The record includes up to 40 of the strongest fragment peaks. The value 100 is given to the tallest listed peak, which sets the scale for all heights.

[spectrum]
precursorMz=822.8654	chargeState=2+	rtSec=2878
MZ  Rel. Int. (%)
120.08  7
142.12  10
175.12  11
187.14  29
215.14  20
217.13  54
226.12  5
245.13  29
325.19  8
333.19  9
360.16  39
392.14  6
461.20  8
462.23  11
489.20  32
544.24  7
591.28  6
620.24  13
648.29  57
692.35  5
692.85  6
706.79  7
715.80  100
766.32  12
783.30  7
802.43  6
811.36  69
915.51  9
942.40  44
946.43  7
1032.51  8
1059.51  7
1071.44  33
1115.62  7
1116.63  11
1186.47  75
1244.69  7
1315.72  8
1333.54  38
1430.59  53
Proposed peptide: ITPFDEMYGEEASR
P(correct): 99%
Lower-ranked matches: nothing close
Mods: none
Formula: C71H105N17O26S
Mass error: +1.5 ppm
Share of listed intensity explained: 87%
Bond coverage: 12 of 13
Organism: Synechocystis sp.
Observed mass: 1643.716 Da
Identified fragments:
- y12++, 715.80
- y10+, 1186.47
- y7+, 811.36
- y6+, 648.29
- internal PF-CO, 217.13
- y12+, 1430.59
- y8+, 942.40
- internal PFD, 360.16
- y11+, 1333.54
- y9+, 1071.44
- internal PFDE, 489.20
- a2+, 187.14
- internal PF, 245.13
- b2+, 215.14
- internal PFDEM, 620.24
- y13++, 766.32
- y4+, 462.23
- y1+, 175.12
- y3+, 333.19
- internal TPFD, 461.20
- internal PFDEMY, 783.30
- imm F, 120.08
- y12-H2O++, 706.79
- y5+, 591.28
- internal FDE, 392.14

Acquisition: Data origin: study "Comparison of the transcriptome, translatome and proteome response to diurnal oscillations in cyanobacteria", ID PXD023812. Taxon: Synechocystis sp. PCC 6803 substr. GT-I. Recorded for this sample: strain: PCC 6803 substrain GT-I; material: cells; medium: BG-11; setting: turbidostat photobioreactor, artificial day-night light regime, 7% CO2. The digestion used trypsin. Measured on Q Exactive HF (HCD).